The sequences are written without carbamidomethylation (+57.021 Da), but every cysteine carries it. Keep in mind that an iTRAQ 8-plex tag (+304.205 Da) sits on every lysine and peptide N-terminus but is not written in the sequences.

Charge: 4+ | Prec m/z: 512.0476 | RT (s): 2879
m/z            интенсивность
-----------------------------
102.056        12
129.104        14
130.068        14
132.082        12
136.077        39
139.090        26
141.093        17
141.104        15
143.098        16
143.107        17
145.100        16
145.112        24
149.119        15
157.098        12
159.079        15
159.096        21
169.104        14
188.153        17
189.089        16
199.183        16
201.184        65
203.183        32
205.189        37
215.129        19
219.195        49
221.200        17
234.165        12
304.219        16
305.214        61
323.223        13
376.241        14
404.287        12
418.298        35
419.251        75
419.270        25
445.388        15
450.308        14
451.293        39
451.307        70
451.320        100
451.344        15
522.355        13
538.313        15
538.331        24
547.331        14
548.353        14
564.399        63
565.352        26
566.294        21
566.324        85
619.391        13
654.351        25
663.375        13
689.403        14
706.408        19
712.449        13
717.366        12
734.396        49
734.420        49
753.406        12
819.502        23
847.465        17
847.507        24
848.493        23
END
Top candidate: NFPALLSTGEFLK (confidence 99%)
Intensity explained: 32%
Bonds covered: 7 of 12
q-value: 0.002
Order not fixed by the main ion series: L6-F11
Peak labels:
102.056 → immonium E
305.214 → cleaved tag
419.251 → b1
451.320 → y1
538.331 → a2
564.399 → y2
566.324 → b2
663.375 → b3
734.420 → b4
819.502 → a5
847.507 → b5

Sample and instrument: The sample material stems from Felis catus. Cats were orally infected with Toxoplasma gondii PRU cysts or given PBS, and six organs were harvested on day 7 post-infection. iTRAQ 8-plex proteomics compared infected and control cats in each organ. Experimental condition: time: 7 days post-infection. The digestion used trypsin. Acquisition was done on TripleTOF 5600.